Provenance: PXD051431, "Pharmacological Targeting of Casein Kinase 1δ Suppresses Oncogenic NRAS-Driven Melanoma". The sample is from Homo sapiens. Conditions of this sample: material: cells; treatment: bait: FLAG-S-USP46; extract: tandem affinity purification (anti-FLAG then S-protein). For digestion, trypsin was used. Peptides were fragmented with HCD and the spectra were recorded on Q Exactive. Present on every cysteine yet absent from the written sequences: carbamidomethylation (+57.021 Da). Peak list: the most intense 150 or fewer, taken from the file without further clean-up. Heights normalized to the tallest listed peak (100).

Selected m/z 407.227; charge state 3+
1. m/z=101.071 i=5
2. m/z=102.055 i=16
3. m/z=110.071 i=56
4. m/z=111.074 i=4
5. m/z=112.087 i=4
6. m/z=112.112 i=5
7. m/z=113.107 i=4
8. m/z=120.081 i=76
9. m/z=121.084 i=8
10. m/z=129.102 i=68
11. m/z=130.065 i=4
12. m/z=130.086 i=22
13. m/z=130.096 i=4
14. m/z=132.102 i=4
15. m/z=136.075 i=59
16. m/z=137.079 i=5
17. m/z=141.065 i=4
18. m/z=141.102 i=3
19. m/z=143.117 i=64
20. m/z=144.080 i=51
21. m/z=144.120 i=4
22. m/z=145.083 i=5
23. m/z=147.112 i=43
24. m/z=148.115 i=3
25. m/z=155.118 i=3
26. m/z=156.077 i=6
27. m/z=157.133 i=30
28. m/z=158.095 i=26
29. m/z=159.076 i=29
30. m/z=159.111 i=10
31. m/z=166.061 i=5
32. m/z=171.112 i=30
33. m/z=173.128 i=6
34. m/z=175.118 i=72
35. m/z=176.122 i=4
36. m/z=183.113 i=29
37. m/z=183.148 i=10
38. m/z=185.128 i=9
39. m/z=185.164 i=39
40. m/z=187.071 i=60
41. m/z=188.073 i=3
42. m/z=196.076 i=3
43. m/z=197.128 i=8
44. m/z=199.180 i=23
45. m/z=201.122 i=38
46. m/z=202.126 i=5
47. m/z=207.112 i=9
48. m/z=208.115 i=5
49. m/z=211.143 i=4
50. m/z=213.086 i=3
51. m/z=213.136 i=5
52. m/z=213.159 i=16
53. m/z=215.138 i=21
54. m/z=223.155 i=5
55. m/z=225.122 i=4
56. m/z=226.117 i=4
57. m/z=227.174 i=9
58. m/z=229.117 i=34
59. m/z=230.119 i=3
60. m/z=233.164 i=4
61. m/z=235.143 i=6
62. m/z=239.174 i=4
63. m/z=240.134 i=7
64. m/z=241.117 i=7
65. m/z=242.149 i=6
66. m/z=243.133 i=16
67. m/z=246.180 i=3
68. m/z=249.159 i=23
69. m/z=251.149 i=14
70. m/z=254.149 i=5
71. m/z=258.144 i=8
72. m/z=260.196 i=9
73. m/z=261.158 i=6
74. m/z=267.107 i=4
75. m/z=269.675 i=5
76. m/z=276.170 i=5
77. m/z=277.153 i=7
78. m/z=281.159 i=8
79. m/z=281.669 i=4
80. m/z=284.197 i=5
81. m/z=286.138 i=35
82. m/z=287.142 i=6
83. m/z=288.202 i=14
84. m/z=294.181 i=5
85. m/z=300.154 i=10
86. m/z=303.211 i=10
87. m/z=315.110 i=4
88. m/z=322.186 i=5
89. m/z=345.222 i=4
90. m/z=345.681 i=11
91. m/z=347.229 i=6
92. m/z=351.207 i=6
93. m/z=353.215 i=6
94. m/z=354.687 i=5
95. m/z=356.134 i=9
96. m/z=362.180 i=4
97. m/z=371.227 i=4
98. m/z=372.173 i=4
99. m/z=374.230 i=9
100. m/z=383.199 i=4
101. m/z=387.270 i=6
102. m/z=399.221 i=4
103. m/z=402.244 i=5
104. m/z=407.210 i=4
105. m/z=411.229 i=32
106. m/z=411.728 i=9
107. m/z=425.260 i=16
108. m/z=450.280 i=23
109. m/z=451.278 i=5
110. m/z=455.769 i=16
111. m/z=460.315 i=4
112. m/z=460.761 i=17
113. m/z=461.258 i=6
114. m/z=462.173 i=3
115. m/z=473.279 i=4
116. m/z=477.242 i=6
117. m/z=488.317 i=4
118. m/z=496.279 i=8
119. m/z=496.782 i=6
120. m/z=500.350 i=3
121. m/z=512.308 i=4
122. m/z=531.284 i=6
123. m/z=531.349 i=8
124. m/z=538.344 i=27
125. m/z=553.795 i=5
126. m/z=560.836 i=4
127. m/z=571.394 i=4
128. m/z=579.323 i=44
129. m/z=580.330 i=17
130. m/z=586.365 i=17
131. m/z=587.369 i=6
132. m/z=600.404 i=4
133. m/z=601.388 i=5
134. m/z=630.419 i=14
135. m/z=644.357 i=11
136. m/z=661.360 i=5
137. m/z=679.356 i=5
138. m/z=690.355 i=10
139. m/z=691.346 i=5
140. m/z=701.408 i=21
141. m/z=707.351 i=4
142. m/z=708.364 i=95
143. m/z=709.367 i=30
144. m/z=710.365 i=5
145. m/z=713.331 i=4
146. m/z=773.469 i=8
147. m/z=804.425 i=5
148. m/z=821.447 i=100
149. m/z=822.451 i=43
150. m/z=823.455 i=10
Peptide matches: {"LDAVLEEFKR": 0.99}
Modifications: none
Intensity explained: 39%
Bond coverage: 9 of 9
Organism: Homo sapiens
Residues the ladder does not order: none
Marked peaks:
ion	m/z
E immonium	102.055
R-NH3 immonium	112.087
F immonium	120.081
F immonium M+1	121.084
y1	175.118
y1 M+1	176.122
a2	201.122
a2 M+1	202.126
b2	229.117
b2 M+1	230.119
y4-H2O(2+)	281.159
int. AVL	284.197
int. DAV	286.138
int. DAV M+1	287.142
b3	300.154
y2	303.211
y5-H2O(2+)	345.681
y5(2+)	354.687
a4	371.227
int. LEE	372.173
b4	399.221
y6(2+)	411.229
y6(2+) M+1	411.728
y3	450.280
y7(2+)	460.761
y7(2+) M+1	461.258
y8(2+)	496.279
y8(2+) M+1	496.782
b5	512.308
y9(2+)	553.795
y4	579.323
y4 M+1	580.330
y5-H2O	690.355
y5	708.364
y5 M+1	709.367
y5 M+2	710.365
y6-NH3	804.425
y6	821.447
y6 M+1	822.451
y6 M+2	823.455